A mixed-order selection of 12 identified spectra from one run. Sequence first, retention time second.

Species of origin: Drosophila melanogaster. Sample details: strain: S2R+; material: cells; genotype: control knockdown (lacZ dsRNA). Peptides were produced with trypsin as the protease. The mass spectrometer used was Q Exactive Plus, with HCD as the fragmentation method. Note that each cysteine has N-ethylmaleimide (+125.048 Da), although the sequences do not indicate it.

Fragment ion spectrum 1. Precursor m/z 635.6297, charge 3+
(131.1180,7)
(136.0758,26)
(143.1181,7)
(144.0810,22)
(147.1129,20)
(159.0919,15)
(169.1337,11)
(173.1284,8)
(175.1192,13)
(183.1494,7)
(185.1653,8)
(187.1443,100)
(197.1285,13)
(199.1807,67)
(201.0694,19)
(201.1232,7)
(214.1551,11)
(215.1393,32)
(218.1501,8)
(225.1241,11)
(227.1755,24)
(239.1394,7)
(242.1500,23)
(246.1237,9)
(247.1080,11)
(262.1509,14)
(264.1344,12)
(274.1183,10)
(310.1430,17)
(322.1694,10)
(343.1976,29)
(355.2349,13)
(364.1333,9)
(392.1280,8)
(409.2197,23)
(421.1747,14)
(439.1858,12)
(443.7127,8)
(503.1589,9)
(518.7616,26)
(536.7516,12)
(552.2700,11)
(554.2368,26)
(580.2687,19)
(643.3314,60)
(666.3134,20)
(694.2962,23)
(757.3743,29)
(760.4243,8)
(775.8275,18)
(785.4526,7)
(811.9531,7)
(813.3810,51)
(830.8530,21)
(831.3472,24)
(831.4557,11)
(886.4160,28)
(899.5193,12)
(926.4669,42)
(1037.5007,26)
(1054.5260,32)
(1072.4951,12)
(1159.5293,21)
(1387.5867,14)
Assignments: y1 +R at 175.12, y2 +S at 262.15, y3 +F at 409.22, y5 +PH at 643.33, y5²⁺ at 322.17, y6 +N at 757.37, y7 +E at 886.42, y7²⁺ at 443.71, y8 +W at 1072.50, y8²⁺ at 536.75, y9 +S at 1159.53, y9²⁺ at 580.27, y10 +C at 1387.59, y10²⁺ at 694.30, y11²⁺ +Y at 775.83, b2 +LL at 227.18, b3 +Q at 355.23, y12-H2O²⁺ at 830.85, y12-NH3²⁺ at 831.35, a2 at 199.18, imm(Y) at 136.08, imm(W) at 159.09
Potential peptides: {"LLQYCSWENPHFSR": "99%"}
Elution time: 156.7 minutes

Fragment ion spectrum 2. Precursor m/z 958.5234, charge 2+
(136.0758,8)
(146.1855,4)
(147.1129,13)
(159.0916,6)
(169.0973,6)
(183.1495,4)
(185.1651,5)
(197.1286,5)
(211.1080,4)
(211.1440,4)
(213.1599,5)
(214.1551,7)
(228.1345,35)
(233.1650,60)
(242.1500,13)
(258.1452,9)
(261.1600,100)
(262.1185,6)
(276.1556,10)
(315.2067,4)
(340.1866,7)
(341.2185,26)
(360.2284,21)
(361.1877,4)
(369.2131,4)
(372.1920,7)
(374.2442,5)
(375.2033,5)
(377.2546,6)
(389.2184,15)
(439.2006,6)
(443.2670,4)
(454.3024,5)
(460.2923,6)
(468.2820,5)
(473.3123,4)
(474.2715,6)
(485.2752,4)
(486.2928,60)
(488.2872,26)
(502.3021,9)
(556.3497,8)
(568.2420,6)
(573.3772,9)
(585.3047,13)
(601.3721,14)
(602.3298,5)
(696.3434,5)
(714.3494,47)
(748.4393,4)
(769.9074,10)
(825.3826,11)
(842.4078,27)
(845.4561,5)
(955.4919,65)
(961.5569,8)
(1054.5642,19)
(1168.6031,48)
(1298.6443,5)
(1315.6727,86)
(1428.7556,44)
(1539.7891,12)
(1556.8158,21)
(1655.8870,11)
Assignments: y1 +K at 147.11, y2 +E at 276.16, y4 +PL at 486.29, y5 +C at 714.35, y6 +Q at 842.41, y7 +L at 955.49, y8 +V at 1054.56, y9 +N at 1168.60, y10 +F at 1315.67, y11 +L at 1428.76, y12 +Q at 1556.82, y13 +V at 1655.89, b2 +FL at 261.16, b3 +V at 360.23, b4 +Q at 488.29, b5 +L at 601.37, b6 +F at 748.44, b8 +NV at 961.56, y2-H2O at 258.15, y4-H2O at 468.28, y5-H2O at 696.34, y6-NH3 at 825.38, y10-NH3 at 1298.64, y12-NH3 at 1539.79, y12-H2O²⁺ at 769.91, b7-NH3 at 845.46, a2 at 233.17, a4 at 460.29, a5 at 573.38, int. PL-CO at 183.15, int. LV-CO at 185.17, int. PL at 211.14, int. LV at 213.16, int. QL-CO at 214.16, int. VQ at 228.13, int. QL at 242.15, int. FN at 262.12, int. PLE at 340.19, int. LVQ at 341.22, int. FNV at 361.19, int. LFN at 375.20, int. QLF at 389.22, int. CPL at 439.20, int. LVQL at 454.30, int. LFNV at 474.27, int. CPLE at 568.24
Potential peptides: {"FLVQLFNVLQCPLEK": "99%"}
Elution time: 216.4 minutes

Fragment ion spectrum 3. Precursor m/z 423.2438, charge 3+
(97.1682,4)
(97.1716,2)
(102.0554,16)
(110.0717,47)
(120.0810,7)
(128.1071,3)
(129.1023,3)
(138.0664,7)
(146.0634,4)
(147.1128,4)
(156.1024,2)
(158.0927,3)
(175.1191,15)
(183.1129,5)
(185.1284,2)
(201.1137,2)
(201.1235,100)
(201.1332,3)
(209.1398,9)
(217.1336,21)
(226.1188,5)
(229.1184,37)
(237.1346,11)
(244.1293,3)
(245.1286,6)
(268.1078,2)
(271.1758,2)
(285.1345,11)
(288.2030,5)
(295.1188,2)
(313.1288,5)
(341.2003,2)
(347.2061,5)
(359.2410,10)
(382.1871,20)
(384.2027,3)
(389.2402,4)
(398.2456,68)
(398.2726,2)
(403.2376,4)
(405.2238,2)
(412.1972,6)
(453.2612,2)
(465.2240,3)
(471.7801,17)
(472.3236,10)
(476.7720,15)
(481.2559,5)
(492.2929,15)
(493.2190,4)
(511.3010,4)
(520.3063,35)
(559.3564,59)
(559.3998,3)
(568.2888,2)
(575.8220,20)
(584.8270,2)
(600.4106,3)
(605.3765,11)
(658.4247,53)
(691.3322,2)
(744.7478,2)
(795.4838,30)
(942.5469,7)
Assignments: y1 +R at 175.12, y2 +I at 288.20, y3 +A at 359.24, y4 +L at 472.32, y5 +S at 559.36, y6 +V at 658.42, y7 +H at 795.48, y7²⁺ at 398.25, y8 +F at 942.55, y8²⁺ at 471.78, y9²⁺ +P at 520.31, y9³⁺ at 347.21, y10²⁺ +E at 584.83, b2 +VE at 229.12, y1-NH3 at 158.09, y2-NH3 at 271.18, y7-H2O²⁺ at 389.24, y9-H2O²⁺ at 511.30, y10-H2O²⁺ at 575.82, a2 at 201.12, int. LA at 185.13, int. HV-CO at 209.14, int. PF-CO at 217.13, int. HV at 237.13, int. PF at 245.13, int. FH at 285.13, int. PFH at 382.19, int. FHV at 384.20, int. PFHV at 481.26, int. PFHVS at 568.29, imm(E) at 102.06, imm(H) at 110.07, imm(F) at 120.08
Potential peptides: {"VEPFHVSLAIR": "99%"}
Elution time: 139.0 minutes

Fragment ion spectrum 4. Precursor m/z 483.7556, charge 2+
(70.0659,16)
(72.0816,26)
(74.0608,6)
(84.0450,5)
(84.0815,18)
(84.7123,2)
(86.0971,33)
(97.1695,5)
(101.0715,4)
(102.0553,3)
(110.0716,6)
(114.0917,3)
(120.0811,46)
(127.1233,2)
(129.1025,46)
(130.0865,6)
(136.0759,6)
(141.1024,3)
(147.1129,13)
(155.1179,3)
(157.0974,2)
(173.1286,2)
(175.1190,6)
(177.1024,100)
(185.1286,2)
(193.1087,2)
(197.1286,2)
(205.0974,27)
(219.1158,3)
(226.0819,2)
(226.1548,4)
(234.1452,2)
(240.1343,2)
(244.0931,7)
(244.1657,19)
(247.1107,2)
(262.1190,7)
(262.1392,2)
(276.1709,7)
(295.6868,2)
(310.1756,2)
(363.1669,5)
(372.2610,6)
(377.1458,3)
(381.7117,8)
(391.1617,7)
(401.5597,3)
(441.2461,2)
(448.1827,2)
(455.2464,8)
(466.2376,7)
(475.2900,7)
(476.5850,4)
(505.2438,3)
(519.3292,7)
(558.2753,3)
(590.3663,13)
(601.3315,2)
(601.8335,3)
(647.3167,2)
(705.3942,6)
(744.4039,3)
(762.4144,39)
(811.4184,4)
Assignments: y1 +K at 147.11, y2 +P at 244.17, y3 +K at 372.26, y4 +F at 519.33, y5 +A at 590.37, y5²⁺ at 295.69, y6 +D at 705.39, y7 +G at 762.41, y7²⁺ at 381.71, y8²⁺ +F at 455.25, b2 +GF at 205.10, b3 +G at 262.12, b4 +D at 377.15, b5 +A at 448.18, y1-H2O at 129.10, y1-NH3 at 130.09, y2-H2O at 226.15, y7-H2O at 744.40, a2 at 177.10, int. GDA at 244.09, int. FK at 276.17, int. FGDA at 391.16, imm(P) at 70.07, imm(K-NH3) at 84.08, imm(F) at 120.08
Potential peptides: {"GFGDAFKPK": "99%"}
Elution time: 81.3 minutes

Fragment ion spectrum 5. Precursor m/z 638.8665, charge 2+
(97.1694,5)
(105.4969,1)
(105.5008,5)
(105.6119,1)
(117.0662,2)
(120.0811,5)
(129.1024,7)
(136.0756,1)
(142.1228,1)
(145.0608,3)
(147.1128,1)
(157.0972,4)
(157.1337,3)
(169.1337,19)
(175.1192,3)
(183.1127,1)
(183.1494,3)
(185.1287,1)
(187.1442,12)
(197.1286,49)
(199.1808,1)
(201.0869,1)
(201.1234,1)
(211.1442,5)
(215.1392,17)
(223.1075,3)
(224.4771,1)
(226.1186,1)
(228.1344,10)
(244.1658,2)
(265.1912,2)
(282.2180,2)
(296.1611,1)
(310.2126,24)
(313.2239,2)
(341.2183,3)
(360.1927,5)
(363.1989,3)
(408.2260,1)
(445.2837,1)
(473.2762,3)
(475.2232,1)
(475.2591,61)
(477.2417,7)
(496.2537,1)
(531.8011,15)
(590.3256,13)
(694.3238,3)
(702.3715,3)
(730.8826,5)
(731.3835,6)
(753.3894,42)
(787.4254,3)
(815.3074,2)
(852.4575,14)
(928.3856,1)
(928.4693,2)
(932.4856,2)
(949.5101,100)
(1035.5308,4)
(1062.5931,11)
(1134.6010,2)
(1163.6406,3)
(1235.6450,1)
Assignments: y1 +R at 175.12, y3 +ST at 363.20, y4 +N at 477.24, y5 +L at 590.33, y6 +Y at 753.39, y7 +V at 852.46, y8 +P at 949.51, y8²⁺ at 475.26, y9 +L at 1062.59, y9²⁺ at 531.80, y10 +T at 1163.64, b2 +LT at 215.14, y8-NH3 at 932.49, b2-H2O at 197.13, b3-H2O at 310.21, a2 at 187.14, int. LP-CO at 183.15, int. LP at 211.14, int. LN at 228.13, int. PVY at 360.19, int. LPVY at 473.28, imm(Y) at 136.08
Potential peptides: {"LTLPVYLNSTR": "99%"}
Elution time: 153.0 minutes

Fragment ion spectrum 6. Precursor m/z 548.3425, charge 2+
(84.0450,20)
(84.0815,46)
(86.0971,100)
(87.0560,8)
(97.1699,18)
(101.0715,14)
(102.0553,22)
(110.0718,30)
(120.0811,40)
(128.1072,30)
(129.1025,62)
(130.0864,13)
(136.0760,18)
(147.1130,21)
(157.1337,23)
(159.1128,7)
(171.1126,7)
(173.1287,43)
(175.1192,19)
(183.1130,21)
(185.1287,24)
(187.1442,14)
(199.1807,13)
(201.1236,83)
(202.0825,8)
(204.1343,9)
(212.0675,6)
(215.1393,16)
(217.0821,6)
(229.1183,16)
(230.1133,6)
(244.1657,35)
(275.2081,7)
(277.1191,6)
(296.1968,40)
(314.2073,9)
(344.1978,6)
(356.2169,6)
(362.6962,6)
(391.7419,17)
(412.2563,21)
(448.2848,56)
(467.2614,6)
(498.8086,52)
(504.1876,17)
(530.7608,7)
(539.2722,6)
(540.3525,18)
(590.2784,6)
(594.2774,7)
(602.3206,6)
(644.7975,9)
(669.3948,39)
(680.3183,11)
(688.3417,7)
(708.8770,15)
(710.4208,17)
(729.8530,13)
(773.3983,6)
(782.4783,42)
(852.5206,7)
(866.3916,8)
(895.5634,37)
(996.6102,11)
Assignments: y1 +K at 147.11, y2 +P at 244.17, y4 +PA at 412.26, y5 +K at 540.35, y6 +E at 669.39, y7 +L at 782.48, y7²⁺ at 391.74, y8 +L at 895.56, y8²⁺ at 448.28, y9 +T at 996.61, y9²⁺ at 498.81, b2 +VT at 201.12, b3 +L at 314.21, b8 at 852.52, y1-H2O at 129.10, y1-NH3 at 130.09, b2-H2O at 183.11, b3-H2O at 296.20, a2 at 173.13, int. TL-CO at 187.14, int. TL at 215.14, int. LLE at 356.22, imm(E-H2O) at 84.05, imm(K-NH3) at 84.08, imm(L/I) at 86.10, imm(E) at 102.06
Potential peptides: {"VTLLEKPAPK": "99%"}
Elution time: 66.9 minutes

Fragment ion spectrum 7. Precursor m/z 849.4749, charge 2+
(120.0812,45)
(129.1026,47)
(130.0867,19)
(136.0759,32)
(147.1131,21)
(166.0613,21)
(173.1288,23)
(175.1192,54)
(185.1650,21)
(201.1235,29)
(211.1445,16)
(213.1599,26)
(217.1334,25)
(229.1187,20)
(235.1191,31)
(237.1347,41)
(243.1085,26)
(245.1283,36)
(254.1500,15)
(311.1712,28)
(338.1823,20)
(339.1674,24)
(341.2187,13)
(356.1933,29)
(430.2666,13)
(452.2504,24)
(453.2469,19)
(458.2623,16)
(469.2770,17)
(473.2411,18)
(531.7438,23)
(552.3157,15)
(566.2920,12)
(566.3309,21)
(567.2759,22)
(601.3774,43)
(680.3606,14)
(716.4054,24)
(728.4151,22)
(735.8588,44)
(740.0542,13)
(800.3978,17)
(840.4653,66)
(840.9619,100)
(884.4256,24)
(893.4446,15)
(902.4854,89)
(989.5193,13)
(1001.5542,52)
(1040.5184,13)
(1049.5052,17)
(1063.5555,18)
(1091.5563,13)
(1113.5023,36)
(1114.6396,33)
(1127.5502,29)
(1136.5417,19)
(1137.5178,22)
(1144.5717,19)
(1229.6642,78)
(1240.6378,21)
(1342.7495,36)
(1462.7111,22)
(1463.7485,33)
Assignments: y1 +R at 175.12, y5 at 601.38, y6 +D at 716.41, y7 +W at 902.49, y8 +V at 1001.55, y9 +L at 1114.64, y10 +D at 1229.66, y11 +I at 1342.75, y12²⁺ +L at 728.42, b3 +QGG at 243.11, b4 +L at 356.19, b5 +I at 469.28, b4-H2O at 338.18, b4-NH3 at 339.17, b5-NH3 at 452.25, b6-H2O at 566.29, b6-NH3 at 567.28, b7-NH3 at 680.36, prec-H2O²⁺ at 840.47, prec-NH3²⁺ at 840.96, int. LV-CO at 185.17, int. LV at 213.16, int. ID at 229.12, int. GGLI at 341.22
Potential peptides: {"QGGLIDLVWDGQLKR": "90%"}
Apparently also in the isolation window: LSSGILSFSIVNASM(+15.99)R (2+, m/z 849.44): b2 at 201.12, b5 at 458.26, y9 at 1040.52, y10 at 1127.55, y11 at 1240.64
Elution time: 185.4 minutes

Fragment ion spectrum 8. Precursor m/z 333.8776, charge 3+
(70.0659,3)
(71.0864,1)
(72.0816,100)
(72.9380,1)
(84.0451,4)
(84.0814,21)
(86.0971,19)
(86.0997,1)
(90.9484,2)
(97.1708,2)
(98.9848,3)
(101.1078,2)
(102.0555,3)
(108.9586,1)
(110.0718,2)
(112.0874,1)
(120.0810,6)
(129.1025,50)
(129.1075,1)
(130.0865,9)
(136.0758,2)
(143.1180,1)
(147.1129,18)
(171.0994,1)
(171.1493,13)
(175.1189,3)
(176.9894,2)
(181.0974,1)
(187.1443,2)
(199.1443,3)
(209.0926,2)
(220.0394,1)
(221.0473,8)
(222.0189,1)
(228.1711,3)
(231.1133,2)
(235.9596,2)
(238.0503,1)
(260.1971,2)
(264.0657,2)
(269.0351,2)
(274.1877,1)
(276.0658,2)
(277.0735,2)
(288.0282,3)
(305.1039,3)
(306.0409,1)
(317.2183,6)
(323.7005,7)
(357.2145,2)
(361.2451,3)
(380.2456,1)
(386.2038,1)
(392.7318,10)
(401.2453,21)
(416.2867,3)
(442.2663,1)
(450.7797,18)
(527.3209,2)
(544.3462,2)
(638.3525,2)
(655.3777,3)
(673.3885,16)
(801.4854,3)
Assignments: y1 +K at 147.11, y2 +L at 260.20, y3 +G at 317.22, y4 +V at 416.29, y5 +Q at 544.35, y6 +E at 673.39, y7 +K at 801.49, y7²⁺ at 401.25, y8²⁺ +V at 450.78, b2 +VV at 199.14, y1-H2O at 129.10, y1-NH3 at 130.09, y5-NH3 at 527.32, y6-H2O at 655.38, y7-NH3²⁺ at 392.73, y8-NH3²⁺ at 442.27, a2 at 171.15, int. VK at 228.17, int. VKE at 357.21, int. KEQ at 386.20, imm(V) at 72.08, imm(E-H2O) at 84.05, imm(K-NH3) at 84.08, imm(L/I) at 86.10, imm(K) at 101.11, imm(E) at 102.06
Potential peptides: {"VVKEQVGLK": "99%"}
Elution time: 40.4 minutes

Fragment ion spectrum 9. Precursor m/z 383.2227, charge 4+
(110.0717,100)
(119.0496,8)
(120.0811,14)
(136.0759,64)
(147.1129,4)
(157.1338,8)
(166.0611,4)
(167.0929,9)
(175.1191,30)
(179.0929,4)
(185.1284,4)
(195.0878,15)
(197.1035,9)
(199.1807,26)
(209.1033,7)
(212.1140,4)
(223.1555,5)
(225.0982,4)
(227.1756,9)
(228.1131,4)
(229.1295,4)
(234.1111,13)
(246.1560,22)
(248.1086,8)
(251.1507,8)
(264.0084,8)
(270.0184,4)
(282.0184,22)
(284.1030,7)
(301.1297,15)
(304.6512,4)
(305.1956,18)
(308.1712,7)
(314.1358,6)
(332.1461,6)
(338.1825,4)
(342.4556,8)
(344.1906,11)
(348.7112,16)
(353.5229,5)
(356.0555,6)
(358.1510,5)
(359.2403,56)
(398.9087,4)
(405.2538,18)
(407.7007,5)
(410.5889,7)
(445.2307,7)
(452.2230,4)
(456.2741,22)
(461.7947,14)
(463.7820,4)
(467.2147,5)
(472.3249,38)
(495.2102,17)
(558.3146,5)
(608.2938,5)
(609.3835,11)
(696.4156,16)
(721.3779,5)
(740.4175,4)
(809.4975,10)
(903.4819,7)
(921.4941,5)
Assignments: y1 +R at 175.12, y2 +A at 246.16, y3 +I at 359.24, y4 +I at 472.32, y5 +H at 609.38, y5²⁺ at 305.20, y6 +S at 696.42, y6²⁺ at 348.71, y7 +L at 809.50, y7²⁺ at 405.25, y8²⁺ +L at 461.79, y11³⁺ +GHL at 410.59, y12³⁺ +H at 456.27, y12⁴⁺ at 342.46, b2 +YH at 301.13, b3 +G at 358.15, b4 +H at 495.21, b4²⁺ at 248.11, b5 +L at 608.29, b5²⁺ at 304.65, b6 +L at 721.38, b8 +LS at 921.49, b9³⁺ +H at 353.52, y2-NH3 at 229.13, b8-H2O at 903.48, a4 at 467.21, int. IA-CO at 157.13, int. HG-CO at 167.09, int. IA at 185.13, int. HG at 195.09, int. SH-CO at 197.10, int. LL-CO at 199.18, int. HL-CO at 223.16, int. SH at 225.10, int. LL at 227.18, int. HL at 251.15, int. GHL at 308.17, int. HGH at 332.15, int. LSH at 338.18, int. HGHL at 445.23, imm(H) at 110.07, imm(Y) at 136.08
Potential peptides: {"YHGHLLLSHIIAR": "99%"}
Elution time: 99.2 minutes

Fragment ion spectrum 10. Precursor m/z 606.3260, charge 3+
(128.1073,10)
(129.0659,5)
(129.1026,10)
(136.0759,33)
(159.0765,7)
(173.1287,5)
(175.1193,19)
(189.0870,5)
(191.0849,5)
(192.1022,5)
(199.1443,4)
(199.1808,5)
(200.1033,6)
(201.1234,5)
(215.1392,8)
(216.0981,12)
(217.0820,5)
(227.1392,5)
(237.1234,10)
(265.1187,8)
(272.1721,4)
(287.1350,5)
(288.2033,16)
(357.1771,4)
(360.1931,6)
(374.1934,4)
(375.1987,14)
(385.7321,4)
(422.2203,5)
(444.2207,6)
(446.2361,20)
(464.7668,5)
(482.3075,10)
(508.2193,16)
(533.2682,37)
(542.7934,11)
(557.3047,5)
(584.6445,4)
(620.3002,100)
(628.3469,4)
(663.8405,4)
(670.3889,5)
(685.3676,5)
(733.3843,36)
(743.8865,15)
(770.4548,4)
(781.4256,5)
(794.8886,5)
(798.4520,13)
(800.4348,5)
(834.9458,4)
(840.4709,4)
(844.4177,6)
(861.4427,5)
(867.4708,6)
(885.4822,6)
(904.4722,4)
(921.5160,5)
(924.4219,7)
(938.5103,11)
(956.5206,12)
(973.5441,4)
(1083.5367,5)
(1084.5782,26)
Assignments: y1 +R at 175.12, y3 +AE at 375.20, y4 +A at 446.24, y5 +S at 533.27, y6 +S at 620.30, y7 +L at 733.38, y8 +Q at 861.44, y13²⁺ at 663.84, b2 +YT at 265.12, b5 +LLH at 628.35, b6 +G at 685.37, b7 +I at 798.45, b8 +S at 885.48, b9 +A at 956.52, b10 +Q at 1084.58, b10²⁺ at 542.79, y2-NH3 at 287.14, y8-NH3 at 844.42, y8-H2O²⁺ at 422.22, b3-H2O at 360.19, b8-H2O at 867.47, b9-H2O at 938.51, a2 at 237.12, a7 at 770.45, int. SA at 159.08, int. IS-CO at 173.13, int. AQ at 200.10, int. IS at 201.12, int. TL at 215.14, imm(Y) at 136.08
Potential peptides: {"YTLLHGISAQLSSAAER": "99%"}
Elution time: 146.2 minutes

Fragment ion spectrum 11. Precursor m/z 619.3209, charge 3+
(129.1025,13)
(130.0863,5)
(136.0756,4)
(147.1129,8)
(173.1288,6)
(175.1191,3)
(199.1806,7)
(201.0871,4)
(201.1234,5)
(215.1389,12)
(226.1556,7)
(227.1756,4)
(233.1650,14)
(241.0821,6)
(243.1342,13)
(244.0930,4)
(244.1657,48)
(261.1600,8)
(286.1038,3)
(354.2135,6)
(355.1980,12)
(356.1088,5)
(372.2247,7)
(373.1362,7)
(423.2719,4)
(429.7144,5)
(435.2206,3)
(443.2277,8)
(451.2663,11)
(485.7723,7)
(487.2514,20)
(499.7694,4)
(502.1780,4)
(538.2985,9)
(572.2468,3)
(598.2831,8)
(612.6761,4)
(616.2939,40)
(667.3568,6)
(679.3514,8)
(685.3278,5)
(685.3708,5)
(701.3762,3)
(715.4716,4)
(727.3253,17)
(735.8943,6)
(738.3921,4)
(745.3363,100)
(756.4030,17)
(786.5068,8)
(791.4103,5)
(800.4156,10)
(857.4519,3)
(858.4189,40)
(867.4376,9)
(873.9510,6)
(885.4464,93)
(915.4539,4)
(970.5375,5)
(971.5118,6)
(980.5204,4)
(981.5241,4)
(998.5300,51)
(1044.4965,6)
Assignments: y1 +K at 147.11, y2 +P at 244.17, y3 +Q at 372.22, y4 +D at 487.25, y5 +E at 616.29, y6 +E at 745.34, y7 +L at 858.42, y7²⁺ at 429.71, y8 +L at 971.51, b2 +SL at 201.12, b4 +LH at 451.27, b5 +S at 538.30, b6 +F at 685.37, b7 +A at 756.40, b8 +E at 885.45, b8²⁺ at 443.23, b9 +L at 998.53, b9²⁺ at 499.77, y1-H2O at 129.10, y1-NH3 at 130.09, y2-H2O at 226.16, y3-H2O at 354.21, y3-NH3 at 355.20, y5-H2O at 598.28, y6-H2O at 727.33, b6-H2O at 667.36, b7-H2O at 738.39, b8-H2O at 867.44, b9-H2O at 980.52, a2 at 173.13, a4 at 423.27, a8 at 857.45, a9 at 970.54, int. LL-CO at 199.18, int. AE at 201.09, int. EL-CO at 215.14, int. LL at 227.18, int. EL at 243.13, int. DQ at 244.09, int. EDQ at 373.14, int. EEDQ at 502.18, b9-H2O iso1 at 981.52
Potential peptides: {"SLLHSFAELLEEDQPK": "99%"}
Elution time: 209.3 minutes

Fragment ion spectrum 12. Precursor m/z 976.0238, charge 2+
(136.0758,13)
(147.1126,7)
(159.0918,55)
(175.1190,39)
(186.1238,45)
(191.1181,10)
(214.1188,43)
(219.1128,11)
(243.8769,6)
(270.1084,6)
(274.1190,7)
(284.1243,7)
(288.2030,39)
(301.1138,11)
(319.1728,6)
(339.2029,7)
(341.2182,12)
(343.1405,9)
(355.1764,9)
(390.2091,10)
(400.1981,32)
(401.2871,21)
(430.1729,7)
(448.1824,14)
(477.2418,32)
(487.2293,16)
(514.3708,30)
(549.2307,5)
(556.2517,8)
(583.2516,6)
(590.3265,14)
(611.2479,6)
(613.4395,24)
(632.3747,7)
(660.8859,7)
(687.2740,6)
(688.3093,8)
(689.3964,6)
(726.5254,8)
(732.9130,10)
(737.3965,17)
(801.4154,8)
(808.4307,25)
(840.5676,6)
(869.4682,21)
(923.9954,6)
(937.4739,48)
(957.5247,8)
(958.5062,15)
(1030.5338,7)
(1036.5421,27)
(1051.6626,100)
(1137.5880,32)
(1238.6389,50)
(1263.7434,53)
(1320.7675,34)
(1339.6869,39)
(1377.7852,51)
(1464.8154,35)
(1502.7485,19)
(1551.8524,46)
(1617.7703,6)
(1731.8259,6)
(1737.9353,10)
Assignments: y1 +R at 175.12, y2 +L at 288.20, y3 +I at 401.29, y4 +L at 514.37, y5 +V at 613.44, y6 +I at 726.53, y7 +N at 840.57, y9 +PN at 1051.66, y11 +PD at 1263.74, y11²⁺ at 632.37, y12 +G at 1320.77, y12²⁺ at 660.89, y13 +G at 1377.79, y13²⁺ at 689.40, y14 +S at 1464.82, y14²⁺ at 732.91, y15 +S at 1551.85, y16 +W at 1737.94, y16²⁺ at 869.47, b2 +NV at 214.12, b3 +W at 400.20, b4 +S at 487.23, b7 +SGG at 688.31, b5-H2O at 556.25, a2 at 186.12, int. GPD at 270.11, int. WS at 274.12, imm(W) at 159.09
Potential peptides: {"NVWSSGGPDPNNIVLILR": "99%"}
Apparently also in the isolation window: FAGGDYTTTVEAFISASGR (2+, m/z 975.46): b2 at 219.11, y3 at 319.17, y4 at 390.21, b5 at 448.18, y5 at 477.24, y6 at 590.33, b6 at 611.25, y7 at 737.40, y8 at 808.43, y9 at 937.47, y10 at 1036.54, y11 at 1137.59, y12 at 1238.64, y13 at 1339.69, y14 at 1502.75, y15 at 1617.77, y17 at 1731.83
Elution time: 208.5 minutes